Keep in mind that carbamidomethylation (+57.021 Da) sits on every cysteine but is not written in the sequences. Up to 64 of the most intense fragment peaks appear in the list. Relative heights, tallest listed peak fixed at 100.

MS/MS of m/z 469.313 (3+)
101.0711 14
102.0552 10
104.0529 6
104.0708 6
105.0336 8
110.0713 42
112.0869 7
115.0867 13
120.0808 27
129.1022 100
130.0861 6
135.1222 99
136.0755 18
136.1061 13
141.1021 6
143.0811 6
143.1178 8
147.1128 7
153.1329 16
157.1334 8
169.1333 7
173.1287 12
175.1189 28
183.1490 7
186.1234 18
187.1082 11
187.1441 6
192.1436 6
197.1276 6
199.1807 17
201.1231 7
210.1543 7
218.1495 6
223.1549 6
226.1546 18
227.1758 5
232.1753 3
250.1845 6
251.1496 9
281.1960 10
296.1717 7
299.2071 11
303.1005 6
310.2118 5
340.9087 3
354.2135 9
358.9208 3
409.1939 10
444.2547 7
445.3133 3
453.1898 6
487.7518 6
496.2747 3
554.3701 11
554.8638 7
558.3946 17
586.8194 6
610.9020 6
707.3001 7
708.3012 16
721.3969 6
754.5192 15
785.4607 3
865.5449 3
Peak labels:
y1-H2O: 129.10
b2: 186.12
y5: 558.39
y7: 754.52
imm. Q: 101.07
y10^2: 554.37
b3: 299.21
b3-H2O: 281.20
y1: 147.11
y2-NH3: 201.12
y11^2: 610.90
y1-NH3: 130.09
y2: 218.15
b3-H2O^2: 141.10
y4: 445.31
y8-NH3: 865.54
Assignment: GKLPKQPVIVKAK (confidence 99%)
Molecular formula: C66H120N18O15 | Calculated mass: 1404.9181 Da | Share of listed intensity explained: 30% | From protein: Large ribosomal subunit protein uL15 (RPL27A, P46776) | Order taken from the database: G1-K2, P4-Q6, P7-V8, V10-K11

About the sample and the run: Organism of origin: Homo sapiens. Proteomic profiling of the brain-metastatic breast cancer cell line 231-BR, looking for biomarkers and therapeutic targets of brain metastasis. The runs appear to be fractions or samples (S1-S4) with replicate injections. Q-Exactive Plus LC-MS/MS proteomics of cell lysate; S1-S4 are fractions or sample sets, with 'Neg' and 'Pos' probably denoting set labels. Digested with trypsin. Tandem mass spectra were obtained by HCD.